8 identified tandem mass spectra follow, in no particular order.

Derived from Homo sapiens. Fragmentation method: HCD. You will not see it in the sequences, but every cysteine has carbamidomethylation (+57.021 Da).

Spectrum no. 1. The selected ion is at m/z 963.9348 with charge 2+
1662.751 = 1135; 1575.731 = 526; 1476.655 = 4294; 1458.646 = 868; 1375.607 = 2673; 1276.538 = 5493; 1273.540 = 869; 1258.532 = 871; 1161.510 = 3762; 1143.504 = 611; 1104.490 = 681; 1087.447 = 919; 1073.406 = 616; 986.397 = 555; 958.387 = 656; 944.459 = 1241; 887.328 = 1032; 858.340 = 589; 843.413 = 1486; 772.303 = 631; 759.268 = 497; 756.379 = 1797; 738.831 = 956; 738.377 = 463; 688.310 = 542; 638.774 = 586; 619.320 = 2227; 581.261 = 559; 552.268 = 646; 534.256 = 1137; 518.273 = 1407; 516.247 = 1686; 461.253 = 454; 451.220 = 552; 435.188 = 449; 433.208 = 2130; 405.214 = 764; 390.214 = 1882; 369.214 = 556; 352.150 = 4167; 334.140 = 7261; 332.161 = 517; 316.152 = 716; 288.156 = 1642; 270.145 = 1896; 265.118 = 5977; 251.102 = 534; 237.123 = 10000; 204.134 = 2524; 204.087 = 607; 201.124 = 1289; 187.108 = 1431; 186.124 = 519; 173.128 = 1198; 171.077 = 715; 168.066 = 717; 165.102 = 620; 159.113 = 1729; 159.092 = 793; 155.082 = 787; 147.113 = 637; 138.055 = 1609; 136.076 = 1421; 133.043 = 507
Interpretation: TYSVTVDGCTSHTGAWGK
Reliability: very strong
Peak identities: C(cam) immonium (133.043), Y immonium (136.076), y1 (147.113), W immonium (159.092), internal VT-CO (173.128), y2-H2O (186.124), y2-NH3 (187.108), internal VT (201.124), y2 (204.134), a2 (237.123), internal YS (251.102), b2 (265.118), internal SVT-H2O (270.145), internal SVT (288.156), internal TVD (316.152), b3-H2O (334.140), b3 (352.150), y3 (390.214), b4-H2O (433.208), b4 (451.220), y4 (461.253), y5 (518.273), b5-H2O (534.256), b5 (552.268), y11²⁺ (581.261), y6 (619.320), y12²⁺ (638.774), y13²⁺ (688.310), y14²⁺ (738.831), y7 (756.379), y8 (843.413), y9 (944.459), y10 (1104.490), y11-H2O (1143.504), y11 (1161.510), y12-H2O (1258.532), y12 (1276.538), y13 (1375.607), y14-H2O (1458.646), y14 (1476.655), y15 (1575.731), y16 (1662.751)

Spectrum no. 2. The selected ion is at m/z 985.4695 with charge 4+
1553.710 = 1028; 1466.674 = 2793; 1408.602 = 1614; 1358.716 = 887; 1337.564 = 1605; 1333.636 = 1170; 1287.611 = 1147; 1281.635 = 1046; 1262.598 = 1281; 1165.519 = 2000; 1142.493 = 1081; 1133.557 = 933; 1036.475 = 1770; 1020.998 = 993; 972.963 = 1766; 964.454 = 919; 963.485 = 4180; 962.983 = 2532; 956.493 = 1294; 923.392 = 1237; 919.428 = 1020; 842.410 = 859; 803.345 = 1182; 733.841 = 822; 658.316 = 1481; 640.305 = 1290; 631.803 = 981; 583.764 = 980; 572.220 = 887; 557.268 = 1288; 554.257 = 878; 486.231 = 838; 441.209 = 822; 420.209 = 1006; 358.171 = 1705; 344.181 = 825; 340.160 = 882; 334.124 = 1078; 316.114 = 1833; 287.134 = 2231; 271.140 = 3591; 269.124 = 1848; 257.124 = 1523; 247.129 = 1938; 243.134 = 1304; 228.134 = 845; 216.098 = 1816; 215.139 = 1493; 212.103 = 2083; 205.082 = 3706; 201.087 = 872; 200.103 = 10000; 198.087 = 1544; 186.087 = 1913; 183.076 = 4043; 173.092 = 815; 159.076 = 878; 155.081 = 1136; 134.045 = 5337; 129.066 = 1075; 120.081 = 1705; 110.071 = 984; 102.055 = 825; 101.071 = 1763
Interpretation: AQASQATPVNLTNHSYFNLAGQASPNINDHEVTIEAD with an M+1 precursor
Reliability: strong
Peak identities: Q immonium (101.071), E immonium (102.055), H immonium (110.071), F immonium (120.081), internal AG (129.066), y1 (134.045), internal AT-H2O (155.081), internal AS (159.076), internal AT (173.092), b2-NH3 (183.076), internal GQ (186.087), internal SQ-H2O (198.087), b2 (200.103), internal EA (201.087), y2 (205.082), internal PN (212.103), internal LT (215.139), internal SQ (216.098), internal NL (228.134), internal IE (243.134), internal AGQ (257.124), internal QAS-H2O (269.124), b3 (271.140), internal QAS (287.134), y3-H2O (316.114), y3 (334.124), b4-H2O (340.160), internal TIE (344.181), b4 (358.171), b5 (486.231), internal PNIND (554.257), b6 (557.268), b7-H2O (640.305), b7 (658.316), y13²⁺ (733.841), b16²⁺ (842.410), y25³⁺ (919.428), b18-NH3²⁺ (964.454), b18²⁺ (972.963), b19-NH3²⁺ (1020.998), y10 (1142.493), b26-NH3²⁺ (1333.636), y13 (1466.674), y14 (1553.710)

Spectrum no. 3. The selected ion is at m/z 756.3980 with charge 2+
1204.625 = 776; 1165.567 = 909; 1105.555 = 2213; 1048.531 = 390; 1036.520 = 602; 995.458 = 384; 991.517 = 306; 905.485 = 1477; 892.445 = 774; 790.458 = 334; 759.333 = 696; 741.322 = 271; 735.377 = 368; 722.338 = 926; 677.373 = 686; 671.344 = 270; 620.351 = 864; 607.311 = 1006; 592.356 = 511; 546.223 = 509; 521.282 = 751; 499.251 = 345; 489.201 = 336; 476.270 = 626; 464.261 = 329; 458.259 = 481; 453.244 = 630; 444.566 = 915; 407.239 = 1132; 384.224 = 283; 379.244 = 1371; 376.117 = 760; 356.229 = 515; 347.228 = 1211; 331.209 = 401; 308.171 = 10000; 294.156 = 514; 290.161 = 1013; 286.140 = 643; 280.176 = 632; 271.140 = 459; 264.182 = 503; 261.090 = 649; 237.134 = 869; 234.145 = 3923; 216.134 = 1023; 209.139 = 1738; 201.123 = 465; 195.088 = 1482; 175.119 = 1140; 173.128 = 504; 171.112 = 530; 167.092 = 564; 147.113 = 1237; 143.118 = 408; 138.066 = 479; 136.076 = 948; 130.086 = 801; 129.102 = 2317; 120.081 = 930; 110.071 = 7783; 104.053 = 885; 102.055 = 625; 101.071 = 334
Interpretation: LGHVGGVGIDMEISK
Reliability: very strong
Peak identities: E immonium (102.055), M immonium (104.053), H immonium (110.071), y1-H2O (129.102), y1-NH3 (130.086), a2 (143.118), y1 (147.113), internal GH-CO (167.092), b2 (171.112), internal IS-CO (173.128), internal GH (195.088), internal IS (201.123), internal HV-CO (209.139), y2-H2O (216.134), y2 (234.145), internal HV (237.134), internal ME (261.090), internal GGVG (271.140), a3 (280.176), internal GID (286.140), b3-H2O (290.161), internal GHV (294.156), b3 (308.171), y3 (347.228), internal DME (376.117), a4 (379.244), b4 (407.239), b10²⁺ (453.244), y4-H2O (458.259), b5 (464.261), y4 (476.270), internal IDME (489.201), b6 (521.282), a7 (592.356), y5 (607.311), b7 (620.351), y13²⁺ (671.344), b8 (677.373), y6 (722.338), b9 (790.458), y8 (892.445), b10 (905.485), y9 (991.517), b11 (1036.520), y10 (1048.531), y11 (1105.555), b12 (1165.567), y12 (1204.625)

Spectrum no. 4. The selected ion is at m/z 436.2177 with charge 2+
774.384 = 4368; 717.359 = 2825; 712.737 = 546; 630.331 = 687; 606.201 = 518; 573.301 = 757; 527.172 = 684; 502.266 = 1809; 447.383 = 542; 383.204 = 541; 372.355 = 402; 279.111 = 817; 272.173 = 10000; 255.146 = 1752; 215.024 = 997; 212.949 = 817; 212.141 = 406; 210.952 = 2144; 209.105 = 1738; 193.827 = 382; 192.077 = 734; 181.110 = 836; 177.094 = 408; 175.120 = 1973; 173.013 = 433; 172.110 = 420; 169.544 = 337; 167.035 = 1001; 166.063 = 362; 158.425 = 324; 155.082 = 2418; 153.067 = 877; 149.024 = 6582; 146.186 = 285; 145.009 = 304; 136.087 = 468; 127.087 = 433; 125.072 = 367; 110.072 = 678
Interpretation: PGSGATEPR
Reliability: very strong
Peak identities: a2 (127.087), b2 (155.082), y1 (175.120), y2-NH3 (255.146), y2 (272.173), y3-H2O (383.204), y4 (502.266), y5 (573.301), y6 (630.331), y7 (717.359), y8 (774.384)

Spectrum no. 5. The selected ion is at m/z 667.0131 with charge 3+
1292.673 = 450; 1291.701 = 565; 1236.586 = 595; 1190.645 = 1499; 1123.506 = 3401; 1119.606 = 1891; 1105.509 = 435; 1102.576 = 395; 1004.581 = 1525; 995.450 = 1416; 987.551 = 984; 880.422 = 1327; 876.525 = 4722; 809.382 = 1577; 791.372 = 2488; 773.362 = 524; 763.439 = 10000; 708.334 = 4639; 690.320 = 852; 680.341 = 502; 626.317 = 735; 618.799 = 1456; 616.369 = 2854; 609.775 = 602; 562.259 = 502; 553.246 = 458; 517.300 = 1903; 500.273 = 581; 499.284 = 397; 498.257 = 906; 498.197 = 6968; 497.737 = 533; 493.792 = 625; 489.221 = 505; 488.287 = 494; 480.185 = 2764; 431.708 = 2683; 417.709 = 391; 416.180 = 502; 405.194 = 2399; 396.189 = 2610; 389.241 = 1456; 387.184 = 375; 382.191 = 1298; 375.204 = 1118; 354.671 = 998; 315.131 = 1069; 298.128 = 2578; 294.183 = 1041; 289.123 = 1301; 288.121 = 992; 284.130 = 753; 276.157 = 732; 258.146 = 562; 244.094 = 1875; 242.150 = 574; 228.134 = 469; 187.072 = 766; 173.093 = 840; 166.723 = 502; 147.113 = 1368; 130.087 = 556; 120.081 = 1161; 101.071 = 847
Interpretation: HSDGTPLTADQIFVQLEK
Reliability: very strong
Peak identities: Q immonium (101.071), F immonium (120.081), y1-NH3 (130.087), y1 (147.113), internal TA (173.093), internal AD (187.072), internal VQ (228.134), internal QI (242.150), internal DQ (244.094), y2-H2O (258.146), y2 (276.157), internal TAD (288.121), b6-H2O²⁺ (289.123), b6²⁺ (298.128), internal ADQ (315.131), b7²⁺ (354.671), internal FVQ (375.204), y3 (389.241), b8-H2O²⁺ (396.189), b8²⁺ (405.194), internal TADQ (416.180), b9-H2O²⁺ (431.708), b5-H2O (480.185), internal QIFV (488.287), b10-H2O²⁺ (489.221), y8-H2O²⁺ (493.792), b5 (498.197), internal PLTAD (498.257), y4-NH3 (500.273), y4 (517.300), b11-H2O²⁺ (553.246), b11²⁺ (562.259), y5 (616.369), b12²⁺ (618.799), internal PLTADQ (626.317), a7 (680.341), b7-H2O (690.320), b7 (708.334), y6 (763.439), b8-H2O (791.372), b8 (809.382), y7 (876.525), b9 (880.422), y8-NH3 (987.551), b10 (995.450), y8 (1004.581), y9-NH3 (1102.576), y9 (1119.606), b11 (1123.506), y10 (1190.645), b12 (1236.586), y11 (1291.701)

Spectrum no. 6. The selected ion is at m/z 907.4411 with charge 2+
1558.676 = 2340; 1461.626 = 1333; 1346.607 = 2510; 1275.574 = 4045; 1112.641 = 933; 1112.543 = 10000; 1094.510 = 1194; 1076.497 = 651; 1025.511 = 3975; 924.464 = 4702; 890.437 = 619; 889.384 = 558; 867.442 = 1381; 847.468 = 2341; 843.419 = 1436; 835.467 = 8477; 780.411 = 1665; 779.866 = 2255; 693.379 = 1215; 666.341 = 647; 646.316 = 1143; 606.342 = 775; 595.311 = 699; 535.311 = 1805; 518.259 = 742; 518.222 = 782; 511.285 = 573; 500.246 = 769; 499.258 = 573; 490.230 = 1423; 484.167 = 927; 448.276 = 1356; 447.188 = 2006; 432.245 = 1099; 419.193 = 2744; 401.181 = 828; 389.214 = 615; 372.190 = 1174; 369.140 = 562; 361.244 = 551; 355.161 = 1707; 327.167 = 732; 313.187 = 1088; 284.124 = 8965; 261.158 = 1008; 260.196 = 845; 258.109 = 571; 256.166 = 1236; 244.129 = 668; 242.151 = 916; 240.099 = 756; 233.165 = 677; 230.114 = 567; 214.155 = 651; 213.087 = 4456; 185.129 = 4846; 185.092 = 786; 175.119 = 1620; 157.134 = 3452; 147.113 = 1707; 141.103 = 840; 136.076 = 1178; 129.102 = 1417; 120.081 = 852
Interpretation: ALAPDAYSTGSSSASSTLK
Reliability: very strong
Peak identities: y1-H2O (129.102), Y immonium (136.076), y1 (147.113), a2 (157.134), b2 (185.129), b3 (256.166), y2 (260.196), internal APD (284.124), internal APDA (355.161), y3 (361.244), internal PDAY (447.188), y4 (448.276), y5 (535.311), y6 (606.342), y7 (693.379), y16²⁺ (779.866), y8 (780.411), y9 (867.442), y10 (924.464), y11 (1025.511), y12 (1112.543)

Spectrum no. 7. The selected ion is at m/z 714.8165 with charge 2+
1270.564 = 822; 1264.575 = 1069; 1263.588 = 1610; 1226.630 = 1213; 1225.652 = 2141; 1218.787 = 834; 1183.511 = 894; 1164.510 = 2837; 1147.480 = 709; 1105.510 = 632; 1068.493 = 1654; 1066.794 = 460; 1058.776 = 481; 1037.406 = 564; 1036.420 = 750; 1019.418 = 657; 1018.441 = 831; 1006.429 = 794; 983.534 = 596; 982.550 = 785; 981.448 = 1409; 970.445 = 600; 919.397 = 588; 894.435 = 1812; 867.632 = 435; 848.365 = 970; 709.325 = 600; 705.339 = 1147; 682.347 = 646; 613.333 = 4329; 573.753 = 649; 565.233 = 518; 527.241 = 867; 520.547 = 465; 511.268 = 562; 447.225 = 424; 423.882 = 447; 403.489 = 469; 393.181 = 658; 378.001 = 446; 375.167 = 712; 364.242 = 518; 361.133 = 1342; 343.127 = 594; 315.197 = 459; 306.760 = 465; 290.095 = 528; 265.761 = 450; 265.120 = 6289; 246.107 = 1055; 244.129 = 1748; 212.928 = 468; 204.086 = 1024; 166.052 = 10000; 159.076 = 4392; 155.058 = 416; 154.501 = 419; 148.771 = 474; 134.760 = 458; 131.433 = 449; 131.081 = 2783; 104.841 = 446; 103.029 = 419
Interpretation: SASDSSGKQSTQVM(ox)
Reliability: very strong
Peak identities: a2 (131.081), b2 (159.076), y1 (166.052), b3 (246.107), y2 (265.120), internal SDS (290.095), b4-H2O (343.127), b4 (361.133), y3-H2O (375.167), y3 (393.181), b12-H2O²⁺ (573.753), y6 (709.325), b9 (848.365), y8 (894.435), y9 (981.448), b11-H2O (1018.441), b11-NH3 (1019.418), y10 (1068.493), b12-NH3 (1147.480), b12 (1164.510), y11 (1183.511), b13 (1263.588), y12 (1270.564)

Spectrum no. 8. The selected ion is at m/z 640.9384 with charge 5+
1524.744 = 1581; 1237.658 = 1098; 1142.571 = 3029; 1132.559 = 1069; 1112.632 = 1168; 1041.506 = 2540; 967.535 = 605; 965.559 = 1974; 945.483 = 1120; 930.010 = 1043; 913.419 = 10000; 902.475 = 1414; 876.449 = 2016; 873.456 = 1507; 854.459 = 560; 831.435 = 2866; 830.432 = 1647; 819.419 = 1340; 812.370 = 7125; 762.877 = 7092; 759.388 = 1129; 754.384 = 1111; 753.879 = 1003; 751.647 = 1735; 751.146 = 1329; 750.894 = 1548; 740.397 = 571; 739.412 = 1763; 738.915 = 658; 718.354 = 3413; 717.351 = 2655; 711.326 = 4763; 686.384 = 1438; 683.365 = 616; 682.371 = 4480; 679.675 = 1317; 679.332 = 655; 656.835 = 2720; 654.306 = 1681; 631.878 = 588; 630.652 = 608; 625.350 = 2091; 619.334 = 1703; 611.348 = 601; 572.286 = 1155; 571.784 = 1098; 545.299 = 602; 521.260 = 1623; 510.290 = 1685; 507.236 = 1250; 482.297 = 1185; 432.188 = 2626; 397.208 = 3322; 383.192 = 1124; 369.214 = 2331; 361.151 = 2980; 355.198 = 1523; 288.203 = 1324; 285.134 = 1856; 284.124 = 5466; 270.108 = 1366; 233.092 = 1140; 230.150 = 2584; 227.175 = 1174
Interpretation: AQPADLLKVLDFHNLPDGITKTTGFCATR with an M+1 precursor
Reliability: strong
Peak identities: internal LL (227.175), internal TK (230.150), internal PDG (270.108), internal PAD (284.124), internal FH (285.134), internal LPDG (383.192), internal PADL (397.208), y4 (507.236), internal PADLL (510.290), y9²⁺ (521.260), y10²⁺ (571.784), y10²⁺+i (572.286), y5 (654.306), y12²⁺ (656.835), y18³⁺ (679.332), y6 (711.326), y14-H2O²⁺ (753.879), y14-H2O²⁺+i (754.384), y14²⁺ (762.877), y7 (812.370), y15²⁺ (819.419), y16²⁺ (876.449), y8 (913.419), y9 (1041.506), y20²⁺ (1132.559), y10 (1142.571), y14 (1524.744)